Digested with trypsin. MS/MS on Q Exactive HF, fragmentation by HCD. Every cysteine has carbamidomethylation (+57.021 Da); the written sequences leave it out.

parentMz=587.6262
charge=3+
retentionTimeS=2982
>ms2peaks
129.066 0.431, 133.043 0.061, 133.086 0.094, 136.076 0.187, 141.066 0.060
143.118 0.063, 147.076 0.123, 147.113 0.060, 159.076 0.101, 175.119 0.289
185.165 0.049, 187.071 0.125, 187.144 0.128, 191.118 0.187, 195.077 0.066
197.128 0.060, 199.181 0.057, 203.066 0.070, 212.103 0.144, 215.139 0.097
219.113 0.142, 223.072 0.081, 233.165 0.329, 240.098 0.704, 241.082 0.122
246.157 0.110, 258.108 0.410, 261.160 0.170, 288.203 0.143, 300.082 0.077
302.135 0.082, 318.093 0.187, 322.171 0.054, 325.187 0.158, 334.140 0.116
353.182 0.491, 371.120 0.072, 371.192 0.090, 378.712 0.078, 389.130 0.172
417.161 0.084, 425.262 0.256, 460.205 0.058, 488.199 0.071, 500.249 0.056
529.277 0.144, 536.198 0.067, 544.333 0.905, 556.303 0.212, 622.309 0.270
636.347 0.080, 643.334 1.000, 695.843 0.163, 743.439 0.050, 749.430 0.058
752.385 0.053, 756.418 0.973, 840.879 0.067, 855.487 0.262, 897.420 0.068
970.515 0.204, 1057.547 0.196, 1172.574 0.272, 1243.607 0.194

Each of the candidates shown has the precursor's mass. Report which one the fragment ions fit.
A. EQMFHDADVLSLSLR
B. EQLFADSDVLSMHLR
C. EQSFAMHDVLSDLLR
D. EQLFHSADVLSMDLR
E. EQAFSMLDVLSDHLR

B, which is EQLFADSDVLSMHLR. Ion types: b and y; matched: 4 for A, 19 for B, 4 for C, 8 for D and 6 for E.

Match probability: 99%
Explained peaks:
- int. AD-CO, 159.076
- y1, 175.119
- int. AD, 187.071
- int. FA-CO, 191.118
- int. DS, 203.066
- int. FA, 219.113
- int. LF-CO, 233.165
- b2-H2O, 240.098
- b2-NH3, 241.082
- b2, 258.108
- int. LF, 261.160
- y2, 288.203
- int. DSD-H2O, 300.082
- int. SDV, 302.135
- int. DSD, 318.093
- y5^2, 322.171
- int. FAD, 334.140
- b3-H2O, 353.182
- b3, 371.192
- y6^2, 378.712
- int. ADSD, 389.130
- int. DSDV, 417.161
- y3, 425.262
- b4-H2O, 500.249
- y9^2, 529.277
- y4, 556.303
- y11^2, 622.309
- y5, 643.334
- y12^2, 695.843
- y13^2, 752.385
- y6, 756.418
- y7, 855.487
- y8, 970.515
- y9, 1057.547
- y10, 1172.574
- y11, 1243.607